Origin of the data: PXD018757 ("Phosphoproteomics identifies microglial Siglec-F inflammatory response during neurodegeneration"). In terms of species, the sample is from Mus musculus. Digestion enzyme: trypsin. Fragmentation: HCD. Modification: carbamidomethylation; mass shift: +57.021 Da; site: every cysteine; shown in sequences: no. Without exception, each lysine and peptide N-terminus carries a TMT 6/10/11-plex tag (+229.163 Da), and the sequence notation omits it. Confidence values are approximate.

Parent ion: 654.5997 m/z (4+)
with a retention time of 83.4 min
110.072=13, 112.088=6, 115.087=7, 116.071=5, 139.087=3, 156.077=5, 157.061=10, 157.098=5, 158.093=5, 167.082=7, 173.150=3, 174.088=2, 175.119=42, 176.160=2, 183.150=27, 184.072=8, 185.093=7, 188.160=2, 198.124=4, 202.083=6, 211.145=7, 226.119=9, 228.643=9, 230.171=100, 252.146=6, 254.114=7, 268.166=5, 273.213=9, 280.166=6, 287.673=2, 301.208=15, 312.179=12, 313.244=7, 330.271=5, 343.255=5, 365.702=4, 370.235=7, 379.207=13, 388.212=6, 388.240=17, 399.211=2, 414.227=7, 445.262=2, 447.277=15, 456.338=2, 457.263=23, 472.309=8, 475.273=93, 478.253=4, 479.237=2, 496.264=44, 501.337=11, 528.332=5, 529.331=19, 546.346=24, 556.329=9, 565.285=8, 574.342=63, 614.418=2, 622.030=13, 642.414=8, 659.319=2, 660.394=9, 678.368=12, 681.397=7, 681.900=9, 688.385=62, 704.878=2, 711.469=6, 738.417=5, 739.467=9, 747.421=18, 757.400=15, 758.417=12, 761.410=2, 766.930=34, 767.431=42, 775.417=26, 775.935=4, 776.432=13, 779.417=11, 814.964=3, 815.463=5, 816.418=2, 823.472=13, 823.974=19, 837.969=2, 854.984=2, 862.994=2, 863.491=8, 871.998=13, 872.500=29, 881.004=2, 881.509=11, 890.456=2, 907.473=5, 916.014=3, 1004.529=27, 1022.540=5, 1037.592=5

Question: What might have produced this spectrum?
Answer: ASSVNSPLGNKPQTLS(ph)PSHR, probability 99%

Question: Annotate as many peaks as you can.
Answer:
- y1, 175.119
- y2, 312.179
- y3, 399.211
- y4, 496.264
- b1, 301.208
- b2, 388.240
- b3, 475.273
- b4, 574.342
- b5, 688.385
- b6, 775.417
- y1-NH3, 158.093
- y4-H2O, 478.253
- y4-NH3, 479.237
- y5-H3PO4, 565.285
- y6-H3PO4, 678.368
- y7-H3PO4, 779.417
- y8-H3PO4, 907.473
- y9-H3PO4, 1004.529
- y10-H3PO4++, 681.397
- y11-H3PO4++, 738.417
- y12-H3PO4++, 766.930
- y13-H3PO4++, 823.472
- y14-H3PO4++, 871.998
- b3-H2O, 457.263
- b4-H2O, 556.329
- b6-H2O, 757.400
- a1, 273.213
- a3, 447.277
- a4, 546.346
- a5, 660.394
- a6, 747.421
- internal-SP-CO, 157.098
- internal-SP-H2O, 167.082
- internal-NS-CO, 174.088
- internal-PL-CO, 183.150
- internal-NS-H2O, 184.072
- internal-SP, 185.093
- internal-PQ-CO, 198.124
- internal-NS, 202.083
- internal-PL, 211.145
- internal-PQ, 226.119
- internal-PLG, 268.166
- internal-NK, 472.309
- internal-GNK, 529.331
- internal-LGNK, 642.414
- internal-PLGNK, 739.467
- H immonium, 110.072
- R-NH3 immonium, 112.088
- intact tag, 230.171
- y10-H3PO4++ M+1, 681.900
- y12-H3PO4++ M+1, 767.431
- y13-H3PO4++ M+1, 823.974